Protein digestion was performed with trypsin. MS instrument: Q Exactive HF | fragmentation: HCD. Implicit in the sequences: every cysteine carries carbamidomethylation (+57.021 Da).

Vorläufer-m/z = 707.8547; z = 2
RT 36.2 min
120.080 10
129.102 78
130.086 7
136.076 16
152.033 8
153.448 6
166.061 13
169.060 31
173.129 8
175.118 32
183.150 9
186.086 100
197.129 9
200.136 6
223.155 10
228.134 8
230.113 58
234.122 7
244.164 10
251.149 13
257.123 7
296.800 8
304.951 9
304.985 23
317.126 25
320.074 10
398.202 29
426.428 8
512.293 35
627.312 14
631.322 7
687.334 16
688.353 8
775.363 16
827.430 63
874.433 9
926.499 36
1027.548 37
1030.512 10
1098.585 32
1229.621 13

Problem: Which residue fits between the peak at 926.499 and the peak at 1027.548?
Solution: That is a gap of 101.049, so it matches threonine (T) (residue mass 101.048).

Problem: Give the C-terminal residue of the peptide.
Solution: R = arginine.

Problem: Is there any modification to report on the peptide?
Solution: The answer is no.

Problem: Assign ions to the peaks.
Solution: 175.118 y1 +R, 512.293 y4 +HTV, 627.312 y5 +D, 827.430 y7 +SL, 926.499 y8 +V, 1027.548 y9 +T, 1098.585 y10 +A, 1229.621 y11 +M, 186.086 b2 +GQ, 317.126 b3 +M, 169.060 b2-NH3

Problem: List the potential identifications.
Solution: GQMATVSLDHTVR
Confidence: 0.99

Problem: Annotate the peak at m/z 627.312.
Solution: That peak, m/z 627.312, is y5: the last 5 residues (DHTVR), charge 1+.

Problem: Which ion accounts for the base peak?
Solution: The annotation at m/z 186.086 is b2, which stands for the first 2 residues (GQ), charge 1+.